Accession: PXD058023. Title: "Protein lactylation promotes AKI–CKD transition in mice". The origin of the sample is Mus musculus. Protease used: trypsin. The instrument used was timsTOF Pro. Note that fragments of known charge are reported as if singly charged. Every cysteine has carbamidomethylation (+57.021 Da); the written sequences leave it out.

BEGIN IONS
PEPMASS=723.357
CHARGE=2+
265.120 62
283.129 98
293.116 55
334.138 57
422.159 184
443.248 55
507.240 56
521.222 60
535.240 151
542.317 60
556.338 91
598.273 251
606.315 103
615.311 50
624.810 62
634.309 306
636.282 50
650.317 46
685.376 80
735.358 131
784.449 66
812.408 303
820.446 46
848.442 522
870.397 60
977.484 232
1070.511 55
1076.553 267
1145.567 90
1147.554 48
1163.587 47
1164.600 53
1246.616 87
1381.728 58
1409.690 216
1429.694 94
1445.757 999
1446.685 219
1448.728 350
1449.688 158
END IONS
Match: YEEIVK(hib)EVSTY
Chance of being right: 0.90
PTMs: hydroxyisobutyrylation on K6 | Monoisotopic mass: 1444.6973 Da | Share of listed intensity explained: 51% | Measured neutral mass: 1444.699 Da | Cleavage: one end was not made by the enzyme
Labelled peaks:
- 848.442: b6+
- 634.309: b5+
- 812.408: y6+
- 1076.553: b8+
- 598.273: y5+
- 977.484: b7+
- 422.159: b3+
- 535.240: b4+
- 606.315: a5+
- 283.129: y2+
- 556.338: internal EIVK(hib)
- 1145.567: b9-H2O+
- 1246.616: b10-H2O+
- 265.120: a2+
- 542.317: internal VK(hib)EV
- 293.116: b2+
- 443.248: internal VK(hib)E
- 1164.600: b9+ 13C
- 1163.587: b9+
- 820.446: a6+